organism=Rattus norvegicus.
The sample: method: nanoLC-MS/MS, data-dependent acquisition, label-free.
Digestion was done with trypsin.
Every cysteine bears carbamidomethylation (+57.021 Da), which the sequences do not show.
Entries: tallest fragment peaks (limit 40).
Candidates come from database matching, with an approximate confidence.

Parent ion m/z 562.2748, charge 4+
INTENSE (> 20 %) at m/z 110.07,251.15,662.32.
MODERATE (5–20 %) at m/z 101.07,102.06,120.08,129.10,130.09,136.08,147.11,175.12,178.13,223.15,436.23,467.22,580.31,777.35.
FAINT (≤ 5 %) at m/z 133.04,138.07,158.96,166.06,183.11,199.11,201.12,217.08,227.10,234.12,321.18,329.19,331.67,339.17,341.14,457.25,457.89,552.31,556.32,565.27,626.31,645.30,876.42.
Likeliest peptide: HLSELHCDKLHVDPENFR (prob. 0.99)
PTMs: only the fixed ones
Formula: C97H148N30O30S
Theoretical neutral mass: 2245.0698 Da
Mass error: +0.1 ppm
Precursor neutral mass: 2245.070 Da
Peaks accounted for:
110.07,imm. H
662.32,y5
251.15,b2
223.15,a2
175.12,y1
467.22,b4
436.23,y3
102.06,imm. E
580.31,b5
777.35,y6
120.08,imm. F
552.31,a5
133.04,imm. C(cam)
331.67,y5²⁺
201.12,internal LS
876.42,y7
217.08,internal SE
183.11,internal LS-H2O
227.10,internal PE
199.11,internal PE-CO
565.27,y4
341.14,internal PEN
645.30,y5-NH3